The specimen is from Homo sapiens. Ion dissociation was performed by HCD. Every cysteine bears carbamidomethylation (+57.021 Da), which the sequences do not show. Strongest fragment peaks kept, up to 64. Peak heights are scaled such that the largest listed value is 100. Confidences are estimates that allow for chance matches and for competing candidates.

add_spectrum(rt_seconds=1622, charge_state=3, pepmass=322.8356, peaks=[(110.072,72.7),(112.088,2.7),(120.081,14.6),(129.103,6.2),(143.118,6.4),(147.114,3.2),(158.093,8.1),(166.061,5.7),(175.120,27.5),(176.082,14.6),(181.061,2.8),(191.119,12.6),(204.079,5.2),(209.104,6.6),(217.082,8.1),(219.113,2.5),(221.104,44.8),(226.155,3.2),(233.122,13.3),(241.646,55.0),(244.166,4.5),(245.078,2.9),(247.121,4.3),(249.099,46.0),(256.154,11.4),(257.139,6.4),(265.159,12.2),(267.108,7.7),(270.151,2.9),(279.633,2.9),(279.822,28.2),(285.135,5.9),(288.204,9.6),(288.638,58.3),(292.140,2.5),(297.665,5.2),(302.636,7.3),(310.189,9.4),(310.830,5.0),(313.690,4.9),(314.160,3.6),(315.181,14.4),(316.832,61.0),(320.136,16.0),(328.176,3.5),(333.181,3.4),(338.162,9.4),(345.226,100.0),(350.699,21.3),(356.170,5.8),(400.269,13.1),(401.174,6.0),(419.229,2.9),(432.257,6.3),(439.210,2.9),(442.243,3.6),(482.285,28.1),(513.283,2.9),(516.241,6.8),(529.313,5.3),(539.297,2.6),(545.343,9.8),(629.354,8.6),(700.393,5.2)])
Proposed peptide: EHAFHGLR - 99%
Molecular formula: C43H63N15O11
Intensity explained: 64%
Cleavages seen: 7 of 7
Species: Homo sapiens
Stretches of unproven order: none
Peak assignments: H immonium = 110.072 | R-NH3 immonium = 112.088 | F immonium = 120.081 | y1-NH3 = 158.093 | y1 = 175.120 | internal-AF-CO = 191.119 | internal-HA = 209.104 | internal-AF = 219.113 | y4++ = 241.646 | b2-H2O = 249.099 | internal-FH-CO = 257.139 | b2 = 267.108 | y7+++ = 279.822 | internal-FH = 285.135 | y2 = 288.204 | b5-H2O++ = 302.636 | y5++ = 315.181 | precursor-H2O+++ = 316.832 | b3-H2O = 320.136 | y3 = 345.226 | y6++ = 350.699 | internal-HAF = 356.170 | y7++ = 419.229 | y4 = 482.285 | y5 = 629.354 | y6 = 700.393